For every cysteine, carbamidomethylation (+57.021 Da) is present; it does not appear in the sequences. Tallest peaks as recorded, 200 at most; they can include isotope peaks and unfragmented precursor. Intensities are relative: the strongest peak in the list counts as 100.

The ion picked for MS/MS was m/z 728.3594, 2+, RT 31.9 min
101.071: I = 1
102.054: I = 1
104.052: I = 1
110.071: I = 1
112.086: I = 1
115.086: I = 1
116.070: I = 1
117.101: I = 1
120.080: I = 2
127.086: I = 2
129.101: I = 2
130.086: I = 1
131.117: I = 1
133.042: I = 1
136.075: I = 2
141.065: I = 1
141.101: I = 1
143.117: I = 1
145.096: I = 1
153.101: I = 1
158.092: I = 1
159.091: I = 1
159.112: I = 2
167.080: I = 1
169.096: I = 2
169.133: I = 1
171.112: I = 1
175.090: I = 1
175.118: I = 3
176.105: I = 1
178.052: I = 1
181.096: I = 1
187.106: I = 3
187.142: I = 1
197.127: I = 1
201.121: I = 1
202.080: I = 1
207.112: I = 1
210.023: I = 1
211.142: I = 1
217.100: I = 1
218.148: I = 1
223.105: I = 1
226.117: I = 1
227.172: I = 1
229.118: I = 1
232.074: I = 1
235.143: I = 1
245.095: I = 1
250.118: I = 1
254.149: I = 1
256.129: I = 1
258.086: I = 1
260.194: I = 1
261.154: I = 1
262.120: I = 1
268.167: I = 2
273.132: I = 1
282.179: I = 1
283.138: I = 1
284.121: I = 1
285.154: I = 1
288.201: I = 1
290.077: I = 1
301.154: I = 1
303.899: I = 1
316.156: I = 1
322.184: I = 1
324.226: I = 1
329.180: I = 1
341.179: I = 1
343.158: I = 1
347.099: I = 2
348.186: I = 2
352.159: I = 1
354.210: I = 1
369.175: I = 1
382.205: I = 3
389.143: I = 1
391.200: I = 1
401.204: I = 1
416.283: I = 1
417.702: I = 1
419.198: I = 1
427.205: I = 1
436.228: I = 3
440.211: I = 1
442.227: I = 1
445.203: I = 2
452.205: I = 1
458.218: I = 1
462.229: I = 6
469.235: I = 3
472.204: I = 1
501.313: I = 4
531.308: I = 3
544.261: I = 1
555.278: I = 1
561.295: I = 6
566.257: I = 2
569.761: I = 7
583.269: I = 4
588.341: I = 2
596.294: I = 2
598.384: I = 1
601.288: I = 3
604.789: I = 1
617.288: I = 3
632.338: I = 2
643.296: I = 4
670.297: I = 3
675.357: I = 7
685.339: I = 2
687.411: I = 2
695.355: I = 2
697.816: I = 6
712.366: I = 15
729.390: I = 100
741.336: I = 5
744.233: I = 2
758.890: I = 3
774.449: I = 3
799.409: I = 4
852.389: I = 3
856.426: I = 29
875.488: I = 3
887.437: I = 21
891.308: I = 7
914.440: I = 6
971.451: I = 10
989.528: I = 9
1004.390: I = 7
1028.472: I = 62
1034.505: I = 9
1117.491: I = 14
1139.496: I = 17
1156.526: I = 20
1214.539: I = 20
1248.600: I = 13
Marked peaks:
m/z 175.118: y1
m/z 322.184: y2
m/z 436.228: y3
m/z 712.366: y5
m/z 799.409: y6
m/z 856.426: y7
m/z 971.451: y8
m/z 1028.472: y9
m/z 1156.526: y10
m/z 187.106: b2
m/z 158.092: y1-17
m/z 419.198: y3-17
m/z 391.200: y6-18^2+
m/z 1139.496: y10-17
m/z 569.761: y10-18^2+
m/z 169.096: b2-18
m/z 282.179: b3-18
m/z 583.269: b6-17
m/z 159.112: a2
m/z 101.071: immonium Q
m/z 112.086: immonium R-17
m/z 120.080: immonium F
m/z 136.075: immonium Y
Shortlist:
1. SVLQGDGSYINFR, 99%
PTMs: none | Precursor error: -7.7 ppm | Matched intensity: 35% | Measured neutral mass: 1454.704 Da | Stretches of unproven order: S1-V2, Y9-I10

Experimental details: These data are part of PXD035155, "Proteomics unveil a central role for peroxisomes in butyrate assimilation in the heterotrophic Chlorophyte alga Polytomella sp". The specimen is from Polytomella sp. SAG 198.80. Conditions of this sample: strain: SAG 198.80; material: cells; medium: HAP medium with acetate (1 gC/L); time: exponential growth phase. Protease: trypsin. Data were collected on Q Exactive HF.